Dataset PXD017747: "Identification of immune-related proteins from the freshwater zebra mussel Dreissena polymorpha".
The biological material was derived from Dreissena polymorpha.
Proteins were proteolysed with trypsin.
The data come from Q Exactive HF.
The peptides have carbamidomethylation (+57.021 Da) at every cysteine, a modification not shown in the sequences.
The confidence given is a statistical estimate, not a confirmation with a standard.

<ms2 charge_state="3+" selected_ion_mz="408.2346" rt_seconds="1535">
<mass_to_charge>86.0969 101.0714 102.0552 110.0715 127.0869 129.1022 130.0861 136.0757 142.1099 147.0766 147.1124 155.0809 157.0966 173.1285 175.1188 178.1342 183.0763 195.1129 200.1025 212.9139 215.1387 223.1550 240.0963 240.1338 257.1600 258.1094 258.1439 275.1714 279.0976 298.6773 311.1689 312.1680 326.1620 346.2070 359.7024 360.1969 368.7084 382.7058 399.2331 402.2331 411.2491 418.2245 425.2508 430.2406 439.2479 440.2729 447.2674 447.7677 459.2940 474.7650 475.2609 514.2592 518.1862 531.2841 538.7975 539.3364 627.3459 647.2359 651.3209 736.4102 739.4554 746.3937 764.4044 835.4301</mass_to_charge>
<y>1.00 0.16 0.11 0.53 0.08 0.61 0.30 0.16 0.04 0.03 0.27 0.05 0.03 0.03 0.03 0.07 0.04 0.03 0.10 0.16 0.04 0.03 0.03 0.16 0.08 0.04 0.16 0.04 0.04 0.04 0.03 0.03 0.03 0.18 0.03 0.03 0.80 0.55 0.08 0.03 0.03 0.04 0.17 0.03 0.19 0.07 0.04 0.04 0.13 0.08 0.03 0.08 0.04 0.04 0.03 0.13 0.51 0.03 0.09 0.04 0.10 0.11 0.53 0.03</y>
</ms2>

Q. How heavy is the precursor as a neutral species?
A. In daltons, 1221.682, from (m/z − 1.00728) × 3.

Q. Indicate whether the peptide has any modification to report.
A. Modifications to report: none.

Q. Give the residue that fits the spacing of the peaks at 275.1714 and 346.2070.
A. That is a gap of 71.0356, so it matches alanine (A) (residue mass 71.0371).

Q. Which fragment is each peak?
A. [(86.0969, "immonium L/I"), (129.1022, "y1-18"), (382.7058, "b6^2"), (764.4044, "b6"), (110.0715, "immonium H"), (627.3459, "b5"), (130.0861, "y1-17"), (147.1124, "y1"), (439.2479, "b7^2"), (346.2070, "y3"), (101.0714, "immonium Q"), (258.1439, "y2-17"), (459.2940, "y4"), (102.0552, "immonium E"), (746.3937, "b6-18"), (200.1025, "int. AQ"), (257.1600, "y2-18"), (399.2331, "b3"), (514.2592, "int. ERLD"), (474.7650, "b8^2"), (275.1714, "y2"), (736.4102, "a6"), (298.6773, "y5^2"), (215.1387, "a2"), (402.2331, "precursor-18^3"), (430.2406, "b7-18^2"), (538.7975, "b9^2")]

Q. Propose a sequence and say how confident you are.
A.
1) LERLDHLAQK - 0.99

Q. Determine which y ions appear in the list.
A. y1, y2, y3, y4 and y5.

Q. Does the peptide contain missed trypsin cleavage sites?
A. 1 missed, following R3.

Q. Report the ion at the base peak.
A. The ion immonium L/I accounts for m/z 86.0969: the immonium ion of leucine or isoleucine.